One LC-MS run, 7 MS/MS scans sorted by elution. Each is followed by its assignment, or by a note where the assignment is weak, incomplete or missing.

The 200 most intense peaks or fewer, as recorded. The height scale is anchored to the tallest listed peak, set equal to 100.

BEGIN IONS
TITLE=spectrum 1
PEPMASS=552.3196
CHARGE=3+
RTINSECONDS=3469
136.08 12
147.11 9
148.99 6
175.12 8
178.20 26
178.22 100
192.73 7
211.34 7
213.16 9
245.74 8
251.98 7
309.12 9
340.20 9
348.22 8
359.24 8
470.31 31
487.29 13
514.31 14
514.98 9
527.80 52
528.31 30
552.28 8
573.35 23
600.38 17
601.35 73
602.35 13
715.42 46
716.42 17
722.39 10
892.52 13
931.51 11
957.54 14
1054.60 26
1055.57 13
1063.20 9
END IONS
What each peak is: 175.12 -> y1, 340.20 -> b3-NH3, 359.24 -> y3, 470.31 -> b4, 487.29 -> y4, 527.80 -> y8^2, 528.31 -> y8^2 isotope, 573.35 -> a5, 600.38 -> y5, 601.35 -> b5, 602.35 -> b5 isotope, 715.42 -> y6, 716.42 -> y6 isotope, 957.54 -> y7, 1054.60 -> y8, 1055.57 -> b8
Assignment: RVTIMPK[+114.0429]DIQLAR (confidence 0.99)
PTMs: a diglycine remnant of ubiquitin on K7 | Mass error: +1.3 ppm | Cleavages seen: 8 of 12 | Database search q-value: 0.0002

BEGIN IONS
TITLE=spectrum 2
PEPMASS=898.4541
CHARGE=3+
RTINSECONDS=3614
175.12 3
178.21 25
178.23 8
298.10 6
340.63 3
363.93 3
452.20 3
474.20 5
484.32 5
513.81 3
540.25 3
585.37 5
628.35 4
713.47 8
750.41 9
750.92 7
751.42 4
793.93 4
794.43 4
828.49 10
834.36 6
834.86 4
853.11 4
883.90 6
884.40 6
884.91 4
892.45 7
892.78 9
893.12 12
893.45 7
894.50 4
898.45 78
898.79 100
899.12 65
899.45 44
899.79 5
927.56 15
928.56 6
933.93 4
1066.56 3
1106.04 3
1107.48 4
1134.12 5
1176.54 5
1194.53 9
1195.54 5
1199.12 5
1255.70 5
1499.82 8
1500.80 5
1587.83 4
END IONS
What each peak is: 175.12 -> y1, 298.10 -> b2, 474.20 -> PFND internal, 484.32 -> y4, 513.81 -> y9^2, 585.37 -> y5, 628.35 -> y11^2, 713.47 -> y6, 750.41 -> y13^2, 750.92 -> y13^2 isotope, 751.42 -> y13^2 2nd isotope, 793.93 -> y14^2, 794.43 -> y14^2 isotope, 828.49 -> y7, 834.36 -> b13^2, 834.86 -> b13^2 isotope, 883.90 -> b14^2, 884.40 -> b14^2 isotope, 884.91 -> b14^2 2nd isotope, 892.45 -> prec-H2O^3, 892.78 -> prec-H2O^3 isotope, 893.12 -> prec-H2O^3 2nd isotope, 893.45 -> prec-H2O^3 3rd isotope, 898.45 -> prec^3, 898.79 -> prec^3 isotope, 899.12 -> prec^3 2nd isotope, 899.45 -> prec^3 3rd isotope, 927.56 -> y8, 928.56 -> y8 isotope, 1107.48 -> b8, 1134.12 -> y19^2, 1176.54 -> b9-H2O, 1194.53 -> b9, 1255.70 -> y11, 1499.82 -> y13
Assignment: HC[+57.0215]EHTK[+114.0429]SLSPFNDVVDKTPVIR (confidence 0.99)
PTMs: carbamidomethylation on C2 and a diglycine remnant of ubiquitin on K6 | Mass error: +0.5 ppm | Cleavages seen: 12 of 21 | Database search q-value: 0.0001 | Protein: E3 ubiquitin-protein ligase RNF213 (RNF213, Q63HN8)

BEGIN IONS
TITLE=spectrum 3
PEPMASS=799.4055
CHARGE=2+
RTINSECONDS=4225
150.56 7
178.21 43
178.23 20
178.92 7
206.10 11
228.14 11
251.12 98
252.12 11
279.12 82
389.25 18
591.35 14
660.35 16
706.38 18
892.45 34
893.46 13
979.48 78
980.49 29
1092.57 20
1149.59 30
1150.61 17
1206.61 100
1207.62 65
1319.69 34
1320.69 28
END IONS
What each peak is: 228.14 -> IGG internal, 251.12 -> a2, 252.12 -> a2 isotope, 279.12 -> b2, 389.25 -> y2, 591.35 -> y4, 660.35 -> y11^2, 706.38 -> y5, 892.45 -> b8, 893.46 -> b8 isotope, 979.48 -> y7, 980.49 -> y7 isotope, 1092.57 -> y8, 1149.59 -> y9, 1206.61 -> y10, 1207.62 -> y10 isotope, 1319.69 -> y11, 1320.69 -> y11 isotope
Assignment: MFIGGLSWDTTK[+114.0429]K (confidence 0.65); else MFIGGLSWDTTKK[+114.0429] (confidence 0.30)
These differ only in where the modification sits.
Protein: Heterogeneous nuclear ribonucleoprotein D0 (HNRNPD, Q14103)

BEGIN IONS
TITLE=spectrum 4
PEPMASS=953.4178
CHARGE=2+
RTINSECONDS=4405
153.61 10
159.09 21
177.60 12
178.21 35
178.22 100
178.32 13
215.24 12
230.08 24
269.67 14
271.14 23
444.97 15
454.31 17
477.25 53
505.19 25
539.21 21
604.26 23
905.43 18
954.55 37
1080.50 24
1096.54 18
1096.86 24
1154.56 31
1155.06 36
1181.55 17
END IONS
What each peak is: 159.09 -> imm(W), 477.25 -> b3, 505.19 -> PDYE internal, 539.21 -> y5, 604.26 -> PDYEV internal, 1080.50 -> b8, 1181.55 -> b9
Assignment: AK[+114.0429]YPDYEVTWANDGY (confidence 0.90)
PTMs: a diglycine remnant of ubiquitin on K2 | Mass error: -0.3 ppm | Cleavages seen: 4 of 14 | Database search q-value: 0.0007 | Protein: 14 kDa phosphohistidine phosphatase (PHPT1, Q9NRX4)

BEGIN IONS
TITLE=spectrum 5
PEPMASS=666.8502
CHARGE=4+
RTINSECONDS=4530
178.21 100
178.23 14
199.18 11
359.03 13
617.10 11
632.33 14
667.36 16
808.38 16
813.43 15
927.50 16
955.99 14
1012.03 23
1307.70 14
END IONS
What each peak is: 632.33 -> y6, 1012.03 -> y17^2, 1307.70 -> y12
Assignment: VSGGLEVLAEK[+114.0429]C[+57.0215]PNLTHLNLSGNK (confidence 0.60)

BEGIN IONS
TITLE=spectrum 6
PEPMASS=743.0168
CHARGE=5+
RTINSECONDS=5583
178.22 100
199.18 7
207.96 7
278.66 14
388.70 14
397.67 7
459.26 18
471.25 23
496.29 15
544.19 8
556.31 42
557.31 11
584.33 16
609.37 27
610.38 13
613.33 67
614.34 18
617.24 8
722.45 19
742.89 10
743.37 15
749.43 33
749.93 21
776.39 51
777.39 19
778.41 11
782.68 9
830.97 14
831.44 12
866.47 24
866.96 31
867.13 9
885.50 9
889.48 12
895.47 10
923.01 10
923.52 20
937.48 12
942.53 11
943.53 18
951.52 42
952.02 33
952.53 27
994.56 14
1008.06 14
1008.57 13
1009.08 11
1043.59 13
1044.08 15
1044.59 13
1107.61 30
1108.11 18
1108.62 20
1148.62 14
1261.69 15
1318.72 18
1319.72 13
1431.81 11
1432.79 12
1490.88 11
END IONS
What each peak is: 278.66 -> y6^2, 388.70 -> y8^2, 459.26 -> y5, 471.25 -> b4, 496.29 -> PK[+114.0429]GV internal, 556.31 -> y6, 557.31 -> y6 isotope, 584.33 -> b5, 609.37 -> PK[+114.0429]GVL internal, 613.33 -> y7, 614.34 -> y7 isotope, 722.45 -> PK[+114.0429]GVLL internal, 749.43 -> y14^2, 749.93 -> y14^2 isotope, 776.39 -> y8, 777.39 -> y8 isotope, 866.47 -> b15^2, 866.96 -> b15^2 isotope, 889.48 -> y9, 923.01 -> b16^2, 923.52 -> b16^2 isotope, 951.52 -> b17^2, 952.02 -> b17^2 isotope, 952.53 -> b17^2 2nd isotope, 1008.06 -> b18^2, 1043.59 -> b19^2, 1044.08 -> b19^2 isotope, 1044.59 -> b19^2 2nd isotope, 1107.61 -> b20^2, 1108.11 -> b20^2 isotope, 1108.62 -> b20^2 2nd isotope
Assignment: EVIELPVKHPELFEALGIAQPK[+114.0429]GVLLYGPPGTGK (confidence 0.90)
PTMs: a diglycine remnant of ubiquitin on K22 | Mass error: +0.8 ppm | Cleavages seen: 13 of 33 | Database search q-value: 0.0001 | Protein: 26S proteasome regulatory subunit 8 (PSMC5, P62195)

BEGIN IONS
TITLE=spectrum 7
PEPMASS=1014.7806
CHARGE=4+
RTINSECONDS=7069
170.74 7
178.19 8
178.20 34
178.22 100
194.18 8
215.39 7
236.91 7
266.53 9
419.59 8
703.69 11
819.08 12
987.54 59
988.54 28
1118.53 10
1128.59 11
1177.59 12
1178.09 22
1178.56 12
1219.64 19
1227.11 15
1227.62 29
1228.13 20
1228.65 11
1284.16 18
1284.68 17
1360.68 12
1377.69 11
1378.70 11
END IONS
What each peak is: 987.54 -> y9, 988.54 -> y9 isotope, 1177.59 -> b19^2, 1178.09 -> b19^2 isotope, 1219.64 -> y11, 1227.11 -> b20^2, 1227.62 -> b10, 1360.68 -> y13-NH3, 1377.69 -> y13, 1378.70 -> y13 isotope
Assignment: GFKDQIYDIFQK[+114.0429]LNSNTQVVLLSATMPSDVLEVTK (confidence 0.35); else GFK[+114.0429]DQIYDIFQKLNSNTQVVLLSATMPSDVLEVTK (confidence 0.25)
These differ only in where the modification sits.

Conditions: Source organism: Homo sapiens. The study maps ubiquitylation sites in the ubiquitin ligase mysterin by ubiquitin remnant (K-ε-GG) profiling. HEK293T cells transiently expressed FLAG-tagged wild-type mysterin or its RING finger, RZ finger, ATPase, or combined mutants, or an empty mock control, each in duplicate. Experimental condition: strain: HEK293T; material: cells; genotype: mysterin RING finger and RZ finger mutant (H4014N/H4509A) overexpression; extract: K-ε-GG ubiquitin remnant peptide enrichment. Digested with trypsin. Spectra from Orbitrap Fusion Lumos, fragmentation method HCD.